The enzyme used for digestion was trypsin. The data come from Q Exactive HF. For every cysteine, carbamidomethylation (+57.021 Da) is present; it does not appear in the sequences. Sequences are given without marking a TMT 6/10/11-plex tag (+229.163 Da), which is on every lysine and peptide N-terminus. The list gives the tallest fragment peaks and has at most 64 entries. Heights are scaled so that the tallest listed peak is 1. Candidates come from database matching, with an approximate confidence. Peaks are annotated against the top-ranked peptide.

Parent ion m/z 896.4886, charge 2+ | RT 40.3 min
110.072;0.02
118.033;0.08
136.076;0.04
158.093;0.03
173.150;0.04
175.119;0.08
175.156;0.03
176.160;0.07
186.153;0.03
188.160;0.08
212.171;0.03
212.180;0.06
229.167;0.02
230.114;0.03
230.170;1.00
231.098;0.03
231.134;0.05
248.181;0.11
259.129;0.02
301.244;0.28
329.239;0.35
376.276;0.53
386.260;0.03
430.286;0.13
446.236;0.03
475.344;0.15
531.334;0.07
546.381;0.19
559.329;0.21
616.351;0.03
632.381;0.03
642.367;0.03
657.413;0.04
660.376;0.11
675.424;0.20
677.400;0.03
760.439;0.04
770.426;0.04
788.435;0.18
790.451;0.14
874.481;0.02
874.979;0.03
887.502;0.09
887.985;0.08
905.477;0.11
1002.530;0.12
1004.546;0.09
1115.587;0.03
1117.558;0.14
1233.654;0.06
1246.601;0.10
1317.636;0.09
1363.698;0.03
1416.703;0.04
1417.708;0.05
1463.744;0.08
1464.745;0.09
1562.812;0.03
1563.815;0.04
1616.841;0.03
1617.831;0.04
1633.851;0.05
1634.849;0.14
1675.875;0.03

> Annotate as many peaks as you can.
TQ internal: 230.114
cleaved tag: 230.170
TE internal: 231.098
a1: 301.244
b1: 329.239
y1: 376.276
b2: 430.286
y2: 475.344
a3: 531.334
y3: 546.381
b3: 559.329
a4: 632.381
b4-H2O: 642.367
y4-H2O: 657.413
b4: 660.376
y4: 675.424
a5: 760.439
b5-H2O: 770.426
b5: 788.435
y5: 790.451
b6: 887.502
precursor-NH3^2: 887.985
y6: 905.477
b7: 1002.530
y7: 1004.546
y8-NH3: 1115.587
b8: 1117.558
y9: 1233.654
b9: 1246.601
b10: 1317.636
b11: 1416.703
b11+i: 1417.708
y11: 1463.744
y11+i: 1464.745

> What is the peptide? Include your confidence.
VTETQVDDEAVK 99%

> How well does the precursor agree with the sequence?
Calculated m/z 896.4907 implies an error of -2.3 ppm.

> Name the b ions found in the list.
b1, b2, b3, b4, b5, b6, b7, b8, b9, b10 and b11.

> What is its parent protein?
Trigger factor (tig, Q935Z3), residues 376 to 387; number of other genes with the same peptide: 1.

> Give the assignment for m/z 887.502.
You are looking at b6 at m/z 887.502, which corresponds to the first 6 residues (VTETQV), charge 1+.